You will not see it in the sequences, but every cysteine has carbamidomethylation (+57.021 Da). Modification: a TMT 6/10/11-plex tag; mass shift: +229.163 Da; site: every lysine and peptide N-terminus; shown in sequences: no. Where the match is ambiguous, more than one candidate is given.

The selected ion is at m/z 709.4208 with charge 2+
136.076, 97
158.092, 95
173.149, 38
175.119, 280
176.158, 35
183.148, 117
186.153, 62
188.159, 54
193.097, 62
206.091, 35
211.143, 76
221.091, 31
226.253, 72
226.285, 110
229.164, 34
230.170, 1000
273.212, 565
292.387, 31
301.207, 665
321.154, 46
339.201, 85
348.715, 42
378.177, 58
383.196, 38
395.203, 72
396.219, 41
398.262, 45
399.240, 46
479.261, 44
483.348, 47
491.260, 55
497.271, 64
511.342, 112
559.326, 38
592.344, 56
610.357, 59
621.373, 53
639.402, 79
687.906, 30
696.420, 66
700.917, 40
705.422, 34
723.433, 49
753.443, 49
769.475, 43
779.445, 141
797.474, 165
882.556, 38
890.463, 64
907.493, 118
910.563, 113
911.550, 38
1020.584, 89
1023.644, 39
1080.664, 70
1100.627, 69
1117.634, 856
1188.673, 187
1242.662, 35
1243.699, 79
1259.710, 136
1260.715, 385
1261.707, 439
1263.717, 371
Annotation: {"136.076": "Imm-Y", "158.092": "y1-NH3+", "175.119": "y1+", "183.148": "int(PL-CO)", "193.097": "int(GY-CO)", "211.143": "int(PL)", "221.091": "int(GY)", "230.170": "cleaved tag", "273.212": "a1+", "301.207": "b1+", "321.154": "y2-NH3+", "339.201": "int(PLQ)", "378.177": "y3-NH3+", "395.203": "y3+", "398.262": "b2+", "483.348": "a3+", "491.260": "y4-NH3+", "497.271": "int(PLQGT)", "511.342": "b3+", "559.326": "y10++", "610.357": "int(PLQGTL)", "621.373": "y5+", "639.402": "b4+", "696.420": "b5+", "700.917": "precursor-NH3++", "769.475": "a6+", "779.445": "y7+", "797.474": "b6+", "882.556": "a7+", "890.463": "y8-NH3+", "907.493": "y8+", "910.563": "b7+", "1020.584": "y9+", "1023.644": "b8+", "1080.664": "b9+", "1100.627": "y10-NH3+", "1117.634": "y10+"}
Likeliest peptide: APLQGTLLGYR
Confidence: almost certain
Also possible: nothing close
PTMs: only the fixed ones
Monoisotopic mass: 1416.8292 Da
Cleavages seen: 10 of 10
Protein match: Tyrosine-protein kinase receptor UFO (AXL, P30530)
Neutral mass: 1416.827 Da
Residues whose order the peaks leave open: none

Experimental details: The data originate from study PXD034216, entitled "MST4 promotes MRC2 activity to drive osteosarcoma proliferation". The specimen is from Homo sapiens. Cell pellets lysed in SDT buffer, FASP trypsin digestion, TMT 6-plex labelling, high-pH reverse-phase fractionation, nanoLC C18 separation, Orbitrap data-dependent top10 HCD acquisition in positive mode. Recorded for this sample: strain: SaOS-2; material: osteosarcoma cells; tmt mix: MST4 overexpression and empty vector control, three replicates each. Proteins were digested with trypsin. Note that the data were acquired on Orbitrap Fusion with HCD fragmentation.